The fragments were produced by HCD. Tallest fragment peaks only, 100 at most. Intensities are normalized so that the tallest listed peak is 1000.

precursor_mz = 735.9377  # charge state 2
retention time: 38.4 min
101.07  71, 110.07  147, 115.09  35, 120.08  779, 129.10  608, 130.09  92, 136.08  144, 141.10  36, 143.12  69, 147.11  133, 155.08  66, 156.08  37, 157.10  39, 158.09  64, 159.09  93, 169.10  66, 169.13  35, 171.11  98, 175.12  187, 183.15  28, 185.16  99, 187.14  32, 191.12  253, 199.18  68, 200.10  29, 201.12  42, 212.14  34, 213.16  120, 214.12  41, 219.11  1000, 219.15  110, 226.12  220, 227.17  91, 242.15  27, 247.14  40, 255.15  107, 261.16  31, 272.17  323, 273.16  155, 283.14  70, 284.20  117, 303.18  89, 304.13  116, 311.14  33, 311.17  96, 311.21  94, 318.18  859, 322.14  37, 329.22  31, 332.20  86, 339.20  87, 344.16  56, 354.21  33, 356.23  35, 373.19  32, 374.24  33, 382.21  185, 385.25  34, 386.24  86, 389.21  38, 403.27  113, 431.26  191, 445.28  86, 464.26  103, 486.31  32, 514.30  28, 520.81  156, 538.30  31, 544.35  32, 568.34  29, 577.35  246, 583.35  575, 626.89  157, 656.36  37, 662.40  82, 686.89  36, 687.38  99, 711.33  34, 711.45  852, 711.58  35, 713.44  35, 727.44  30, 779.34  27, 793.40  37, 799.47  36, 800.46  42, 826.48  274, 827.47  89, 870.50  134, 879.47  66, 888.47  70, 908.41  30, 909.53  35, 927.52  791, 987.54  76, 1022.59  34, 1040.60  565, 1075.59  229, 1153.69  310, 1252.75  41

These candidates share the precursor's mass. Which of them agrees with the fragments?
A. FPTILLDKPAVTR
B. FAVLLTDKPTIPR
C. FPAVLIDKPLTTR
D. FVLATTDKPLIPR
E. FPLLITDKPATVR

Result: B, FAVLLTDKPTIPR. Matched b and y fragment ions: 3 for A, 21 for B, 2 for C, 8 for D and 3 for E.

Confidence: 0.99
Assigned peaks: 219.11 (b_2) | 318.18 (b_3) | 711.45 (y_6) | 927.52 (y_8) | 120.08 (F immonium) | 583.35 (y_5) | 1040.60 (y_9) | 272.17 (y_2) | 1153.69 (y_10) | 826.48 (y_7) | 191.12 (a_2) | 577.35 (y_10++) | 431.26 (b_4) | 175.12 (y_1) | 626.89 (y_11++) | 520.81 (y_9++) | 870.50 (b_8-H2O) | 213.16 (int VL) | 284.20 (int AVL) | 403.27 (a_4) | 255.15 (y_2-NH3) | 464.26 (y_8++) | 185.16 (int VL-CO) | 171.11 (int AV) | 227.17 (int LL) | 662.40 (y_12++) | 143.12 (int AV-CO) | 199.18 (int LL-CO) | 158.09 (y_1-NH3) | 1252.75 (y_11) | 356.23 (y_6++) | 909.53 (y_8-H2O) | 385.25 (y_3) | 1022.59 (y_9-H2O) | 486.31 (y_4) | 544.35 (b_5) | 568.34 (y_10-H2O++)